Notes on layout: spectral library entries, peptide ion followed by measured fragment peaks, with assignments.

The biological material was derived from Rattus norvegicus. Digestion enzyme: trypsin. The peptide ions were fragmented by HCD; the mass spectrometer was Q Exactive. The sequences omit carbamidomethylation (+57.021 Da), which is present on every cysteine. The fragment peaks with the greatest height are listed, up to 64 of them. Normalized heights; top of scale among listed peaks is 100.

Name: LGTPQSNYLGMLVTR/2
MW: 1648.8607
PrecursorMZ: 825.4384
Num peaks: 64
153.102 8 b2-H2O
155.117 14
169.097 13
169.133 24
171.113 17 b2
173.129 8
175.119 37 y1
181.097 13
187.144 10
197.129 27
198.123 13
203.122 21
215.139 10
226.118 61
229.101 9
231.116 27
233.129 18
238.118 13 internal GTP-H2O
256.129 10 internal GTP
261.123 18
272.161 8 b3
276.166 21 y2
307.141 8
309.156 11
313.150 13 internal PQS
314.153 53
325.149 9
332.164 39
375.236 16 y3
389.181 50
397.190 9
427.247 12
488.321 15 y4
532.247 33
536.765 8
603.283 38
617.272 20
676.379 66 y6
681.351 16 y12-NH3^2+
689.859 65 y12^2+
702.329 8
707.834 8
731.382 17 y13-H2O^2+
763.312 68
775.368 8
785.362 11
789.466 47 y7
815.412 13
833.420 8
876.397 67
952.530 31 y8
975.468 16
1066.571 29 y9
1072.515 74
1153.601 100 y10
1155.562 8
1159.550 14
1246.582 19
1281.657 30 y11
1317.603 7
1378.711 42 y12
1385.632 8
1414.671 43
1642.773 18
Estimated confidence: high, 99%

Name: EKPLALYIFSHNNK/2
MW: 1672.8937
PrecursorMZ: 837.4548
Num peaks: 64
147.113 14 y1
157.134 19 internal LA-CO
175.119 18
183.149 66 internal PL-CO
185.129 13 internal LA
199.180 8
201.124 8
211.144 56 internal PL
221.128 8
222.124 20
228.136 7
240.134 100 b2-H2O
240.161 7
254.150 10
258.145 27 b2
261.157 12 y2
282.181 88 internal PLA
300.790 12
311.172 7
329.182 18
353.220 9
367.273 20
371.229 13
375.199 27 y3
395.265 36 internal PLAL
450.270 8 b4-H2O
468.280 9 b4
512.260 23 y4
521.310 10 b5-H2O
530.332 11
539.319 10 b5
558.329 27 internal PLALY
599.290 42 y5
634.387 9 b6-H2O
671.409 12 internal PLALYI
702.343 7
708.887 36 y12^2+
709.383 37 y12^2+ M+1
746.358 57 y6
797.441 8
818.468 7
828.444 12 precursor-H2O^2+
859.442 58 y7
1005.475 13 y8-NH3
1022.504 84 y8
1024.521 10
1032.488 7
1040.551 7
1104.580 7
1118.555 9 y9-NH3
1135.589 69 y9
1137.417 7
1138.421 11
1139.418 12
1156.619 9
1178.552 9
1189.596 11 y10-NH3
1206.626 66 y10
1276.486 8
1319.718 23 y11
1320.690 8
1399.737 10 y12-NH3
1400.761 7
1416.755 99 y12
Estimated confidence: high, 99%

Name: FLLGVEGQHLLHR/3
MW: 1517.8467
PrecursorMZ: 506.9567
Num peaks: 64
147.113 14
157.133 9
158.093 15 y1-NH3
166.062 7
175.119 47 y1
178.061 7
183.113 31
186.124 12
195.088 28
197.129 7
201.124 30
209.104 9
211.109 8
215.138 9
223.156 8
225.100 6
229.119 6
233.165 26 a2
235.119 8
237.134 6
247.109 6
251.122 18
251.151 13
254.126 9
261.161 9 b2
276.166 7
294.181 6
298.150 6
312.179 6 y2
316.163 6
324.130 15
333.189 100
338.145 8
351.178 25
393.225 6
407.166 9
425.260 6 y3
431.240 7
432.257 57
446.260 9
451.230 7
464.259 8
528.293 19
534.304 9
536.251 7
543.288 8
561.302 12
564.312 7 y10-H2O^2+
573.315 7 y10^2+
586.374 7
629.853 7 y11^2+
635.350 15
648.828 8
649.321 7
675.402 8 y5
682.427 20
693.328 12
697.364 9
735.400 13
807.381 9
866.434 16
906.441 7
989.524 9 y8
1019.525 10
Estimated confidence: high, 99%

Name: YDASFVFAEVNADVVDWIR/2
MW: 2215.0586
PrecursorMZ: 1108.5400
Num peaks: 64
170.410 4
175.119 12 y1
207.114 3 internal SF-CO
219.149 5 internal FV-CO
235.108 8 internal SF
247.144 7 internal FV
251.103 4 a2
256.092 5 internal DAS-H2O
274.103 4 internal DAS
279.098 19 b2
288.135 10 internal ASF-H2O
288.203 4 y2
306.145 7 internal ASF
311.139 3
316.166 7 internal SFV-H2O
334.178 6 internal SFV
348.158 3 internal FAE
350.135 13 b3
378.167 4
381.144 3
392.146 3
403.160 13
405.214 5 internal ASFV
419.156 14 b4-H2O
421.170 9 internal DASF
426.166 5
437.166 6 b4
452.180 5
463.236 4
474.283 36 y3
491.212 4
495.186 9
497.202 3
502.229 4
520.240 10
521.210 4
534.276 3
538.228 5
539.213 5
556.238 7 a5
566.223 10 b5-H2O
584.234 10 b5
589.310 12 y4
594.257 4
620.267 4
638.283 4
655.305 4 a6
665.290 6 b6-H2O
683.302 7 b6
688.378 11 y5
787.446 22 y6
902.474 16 y7
973.509 14 y8
1030.448 3 b9
1087.552 49 y9
1186.620 42 y10
1297.649 5 y11-H2O
1315.663 46 y11
1386.701 64 y12
1516.754 4 y13-NH3
1533.771 100 y13
1577.915 5
1632.837 32 y14
1779.913 8 y15
Estimated confidence: high, 99%

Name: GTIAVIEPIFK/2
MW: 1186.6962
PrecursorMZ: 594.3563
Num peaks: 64
141.066 7 b2-H2O
141.102 11
147.113 19 y1
157.134 9
166.061 7
169.097 13
175.120 8
183.150 18
185.128 8
185.165 10
199.180 100
204.135 32
205.097 12
207.114 10
211.145 12
213.160 7
215.139 8
219.149 37
226.154 7
227.175 66
235.107 52
243.134 13
247.144 14
251.151 8
254.149 30 b3-H2O
263.103 36
272.160 13 b3
275.172 9
294.148 7
294.179 21 y2
300.796 15
340.187 11 internal IEP
343.197 17 b4
376.185 17
404.210 7
447.218 13
504.317 47 y4
528.213 7
614.348 18
615.356 23
633.347 15
666.357 12
667.358 15
697.336 8
698.337 11
731.348 15
732.334 8
737.386 10
738.395 13
743.387 8
746.447 34 y6
747.426 14
809.451 26
810.451 30
834.442 14
835.445 35
845.513 16 y7
916.548 24 y8
922.542 9
923.536 20
935.434 18
1006.467 16
1121.503 10
1222.540 8
Estimated confidence: high, 99%